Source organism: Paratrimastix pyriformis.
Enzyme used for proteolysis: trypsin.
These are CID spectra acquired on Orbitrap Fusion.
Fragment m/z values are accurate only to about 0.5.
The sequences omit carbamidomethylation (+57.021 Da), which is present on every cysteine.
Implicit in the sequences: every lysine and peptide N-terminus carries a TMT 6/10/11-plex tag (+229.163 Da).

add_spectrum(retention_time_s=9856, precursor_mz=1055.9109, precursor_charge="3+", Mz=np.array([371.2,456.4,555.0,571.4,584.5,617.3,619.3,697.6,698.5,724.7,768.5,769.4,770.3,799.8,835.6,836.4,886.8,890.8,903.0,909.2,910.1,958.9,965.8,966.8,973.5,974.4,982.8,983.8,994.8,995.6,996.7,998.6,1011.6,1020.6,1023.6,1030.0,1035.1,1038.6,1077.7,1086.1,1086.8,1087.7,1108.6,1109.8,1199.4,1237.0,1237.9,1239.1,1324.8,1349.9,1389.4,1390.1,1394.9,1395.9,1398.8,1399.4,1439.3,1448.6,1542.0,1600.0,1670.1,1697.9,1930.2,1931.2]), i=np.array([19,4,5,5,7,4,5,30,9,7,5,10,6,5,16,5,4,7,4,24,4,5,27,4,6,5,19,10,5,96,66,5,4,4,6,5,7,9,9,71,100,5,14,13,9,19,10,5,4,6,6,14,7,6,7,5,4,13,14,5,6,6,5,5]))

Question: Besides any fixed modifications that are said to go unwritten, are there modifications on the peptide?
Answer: Yes (oxidation on M15).

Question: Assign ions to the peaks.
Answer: 371.2 [y3]; 571.4 [y5]; 769.4 [y7]; 995.6 [y9]; 1108.6 [y10]; 555.0 [y10^2]; 1237.0 [y11]; 1349.9 [y12]; 886.8 [y16^2]; 456.4 [b2]; 584.5 [b3]; 697.6 [b4]; 982.8 [b7]; 1394.9 [b11]; 1542.0 [b12]; 1670.1 [b14]; 835.6 [b14^2]; 909.2 [b15^2]; 1930.2 [b16]; 965.8 [b16^2]; 1086.1 [b18^2]; 1199.4 [b20^2]; 1035.1 [y19-H2O^2]; 1020.6 [b17-H2O^2]; 1389.4 [b24-H2O^2]; 698.5 [b4 13C]; 770.3 [y7 13C]; 983.8 [b7 13C]; 996.7 [y9 13C]; 1237.9 [y11 13C]; 1395.9 [b11 13C]; 1931.2 [b16 13C]

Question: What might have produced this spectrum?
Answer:
  LLQLPSTPDEAFGAM[Oxidation]IQLPEPTTVVPR | almost certain, 99%

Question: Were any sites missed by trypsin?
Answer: None present.

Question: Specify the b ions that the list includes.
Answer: b2, b3, b4, b7, b11, b12, b14, b15, b16, b18 and b20.